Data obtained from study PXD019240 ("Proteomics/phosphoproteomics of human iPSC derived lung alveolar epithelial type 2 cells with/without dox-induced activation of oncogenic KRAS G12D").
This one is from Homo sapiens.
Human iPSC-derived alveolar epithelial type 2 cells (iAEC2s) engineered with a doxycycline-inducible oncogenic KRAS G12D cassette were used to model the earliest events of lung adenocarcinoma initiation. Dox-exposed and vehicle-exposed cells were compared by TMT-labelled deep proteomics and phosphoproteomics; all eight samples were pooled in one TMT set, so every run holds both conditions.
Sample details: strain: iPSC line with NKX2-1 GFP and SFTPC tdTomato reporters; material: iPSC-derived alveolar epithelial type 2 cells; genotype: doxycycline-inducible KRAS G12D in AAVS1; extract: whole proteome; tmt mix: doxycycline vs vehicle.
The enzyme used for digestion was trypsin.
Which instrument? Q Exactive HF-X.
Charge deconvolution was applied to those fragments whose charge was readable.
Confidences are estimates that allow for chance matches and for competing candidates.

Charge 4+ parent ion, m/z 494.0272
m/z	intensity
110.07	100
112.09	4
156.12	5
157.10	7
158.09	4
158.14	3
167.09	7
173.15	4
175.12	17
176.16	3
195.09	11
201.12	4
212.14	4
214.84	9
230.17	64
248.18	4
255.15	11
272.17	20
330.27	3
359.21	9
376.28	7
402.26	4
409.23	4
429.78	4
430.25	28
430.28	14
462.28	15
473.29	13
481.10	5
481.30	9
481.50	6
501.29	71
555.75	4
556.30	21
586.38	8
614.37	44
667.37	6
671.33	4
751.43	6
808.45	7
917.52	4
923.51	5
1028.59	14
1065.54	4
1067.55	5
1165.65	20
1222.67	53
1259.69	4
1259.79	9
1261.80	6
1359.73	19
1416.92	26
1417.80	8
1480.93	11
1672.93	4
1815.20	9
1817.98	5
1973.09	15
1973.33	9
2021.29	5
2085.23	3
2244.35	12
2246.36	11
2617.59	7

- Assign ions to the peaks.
  175.12 is y1 +R, 272.17 is y2 +P, 409.23 is y3 +H, 556.30 is y4 +F, 671.33 is y5 +D, 1028.59 is y6 +K(tmt), 1165.65 is y7 +H, 1222.67 is y8 +G, 1359.73 is y9 +H, 359.21 is b1 +(tmt)-E, 430.25 is b2 +A, 501.29 is b3 +A, 614.37 is b4 +L, 751.43 is b5 +H, 808.45 is b6 +G, 1417.80 is b9 +HK(tmt)D, 158.09 is y1-NH3, 255.15 is y2-NH3, 402.26 is a2, 473.29 is a3, 586.38 is a4, 1973.09 is p, 167.09 is internal HG-CO, 195.09 is internal HG, 667.37 is internal GHK(tmt)D, 110.07 is imm(H), 112.09 is imm(R-NH3), 230.17 is intact tag

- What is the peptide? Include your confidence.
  {"(tmt)-EAALHGHK(tmt)DFHPR": "99%"}

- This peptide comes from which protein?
  Ras-related protein Rab-34 (RAB34, Q9BZG1), residues 23 to 35.

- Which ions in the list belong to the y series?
  y1, y2, y3, y4, y5, y6, y7, y8 and y9.

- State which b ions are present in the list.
  b1, b2, b3, b4, b5, b6 and b9.